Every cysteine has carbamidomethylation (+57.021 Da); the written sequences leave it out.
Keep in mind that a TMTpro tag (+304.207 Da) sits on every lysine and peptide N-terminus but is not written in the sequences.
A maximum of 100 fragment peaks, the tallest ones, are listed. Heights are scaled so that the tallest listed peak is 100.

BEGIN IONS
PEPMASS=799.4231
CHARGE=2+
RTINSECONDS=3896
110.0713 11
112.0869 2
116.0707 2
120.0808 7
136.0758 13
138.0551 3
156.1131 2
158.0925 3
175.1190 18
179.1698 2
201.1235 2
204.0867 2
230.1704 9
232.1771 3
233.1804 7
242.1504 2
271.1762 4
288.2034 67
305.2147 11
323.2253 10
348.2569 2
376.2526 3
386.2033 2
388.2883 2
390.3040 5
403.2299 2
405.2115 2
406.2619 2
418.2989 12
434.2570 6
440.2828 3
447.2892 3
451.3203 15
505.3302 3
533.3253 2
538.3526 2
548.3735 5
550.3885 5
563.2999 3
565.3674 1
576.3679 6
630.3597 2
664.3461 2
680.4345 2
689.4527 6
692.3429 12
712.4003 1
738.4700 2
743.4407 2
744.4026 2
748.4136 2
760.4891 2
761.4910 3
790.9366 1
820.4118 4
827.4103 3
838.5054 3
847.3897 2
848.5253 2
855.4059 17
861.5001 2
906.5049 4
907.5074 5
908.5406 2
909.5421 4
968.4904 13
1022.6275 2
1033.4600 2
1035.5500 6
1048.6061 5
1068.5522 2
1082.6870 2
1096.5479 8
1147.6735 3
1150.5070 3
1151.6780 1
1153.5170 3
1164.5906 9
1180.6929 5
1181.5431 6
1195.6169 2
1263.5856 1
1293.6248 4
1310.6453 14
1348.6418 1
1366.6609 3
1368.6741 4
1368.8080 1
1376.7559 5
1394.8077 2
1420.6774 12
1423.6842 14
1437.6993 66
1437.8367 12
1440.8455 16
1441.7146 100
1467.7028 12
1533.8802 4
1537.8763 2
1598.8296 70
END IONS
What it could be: {"EEEYLQVDLR": "confident"}
Modified residues: only the fixed ones | Calculated mass: 1596.8320 Da | Error: -0.2 ppm | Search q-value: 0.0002
Ion assignments:
  288.2034 y2
  175.1190 y1
  855.4059 b4
  1310.6453 b8
  136.0758 Imm-Y
  968.4904 b5
  692.3429 b3
  305.2147 cleaved tag
  1164.5906 y9
  1096.5479 b6
  1035.5500 y8
  434.2570 b1
  907.5074 y7 isotope
  906.5049 y7
  1293.6248 b8-17
  271.1762 y2-17
  563.2999 b2
  827.4103 a4
  158.0925 y1-17
  1195.6169 b7
  743.4407 y6
  630.3597 y5
  664.3461 a3
  406.2619 a1
  1068.5522 a6
  403.2299 y3
  386.2033 y3-17
  405.2115 int YLQ
  112.0869 Imm-R-17

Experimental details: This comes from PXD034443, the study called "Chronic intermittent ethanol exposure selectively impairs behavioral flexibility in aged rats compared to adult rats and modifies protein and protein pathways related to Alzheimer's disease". Biological source: Rattus norvegicus. Conditions of this sample: material: hippocampus; time: aged (70 weeks old at start); tmt mix: ethanol gavage and water gavage rats; fraction: 9. Proteolysis was carried out with trypsin. Instrument of acquisition: Q Exactive HF.